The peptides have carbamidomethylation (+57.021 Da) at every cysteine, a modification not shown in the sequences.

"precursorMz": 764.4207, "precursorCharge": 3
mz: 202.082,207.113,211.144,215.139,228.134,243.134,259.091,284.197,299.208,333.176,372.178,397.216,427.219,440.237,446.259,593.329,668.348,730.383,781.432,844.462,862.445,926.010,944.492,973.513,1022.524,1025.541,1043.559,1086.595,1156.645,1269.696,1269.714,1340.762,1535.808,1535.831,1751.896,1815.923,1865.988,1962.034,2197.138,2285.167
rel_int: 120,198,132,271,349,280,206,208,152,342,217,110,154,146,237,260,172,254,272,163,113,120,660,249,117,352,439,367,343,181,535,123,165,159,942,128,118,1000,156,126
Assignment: IGGVNPADINALLVYLEVQHR
Estimated confidence: 99%
PTMs: none | Calculated mass: 2290.2434 Da | Error: -1.3 ppm | Intensity explained: 39% | Backbone bonds with an ion: 10 of 20 | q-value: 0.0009
Ions assigned: 215.139 (internal LE-CO); 228.134 (b3); 243.134 (internal LE); 440.237 (y3); 668.348 (y5); 781.432 (y6); 926.010 (y16(2+)); 944.492 (y7); 1022.524 (b11); 1025.541 (y8-H2O); 1043.559 (y8); 1156.645 (y9); 1269.714 (y10); 1340.762 (y11)

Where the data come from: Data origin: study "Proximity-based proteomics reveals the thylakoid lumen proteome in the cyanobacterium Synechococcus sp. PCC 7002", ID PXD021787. Species listed for the study: Synechococcus sp. and Picosynechococcus sp. PCC 7002. Recorded for this sample: strain: PCC 7002; material: cells; medium: A+ medium, 37 °C, continuous light; treatment: biotin-phenol 2.5 mM 30 min then H2O2 10 mM 1 min (APEX2 labelling); extract: streptavidin enrichment of biotinylated proteins, on-bead trypsin digest. Protease used: trypsin. Analysis was carried out on Q Exactive HF-X. Where isotope peaks gave a fragment's charge, it was converted to its singly charged m/z.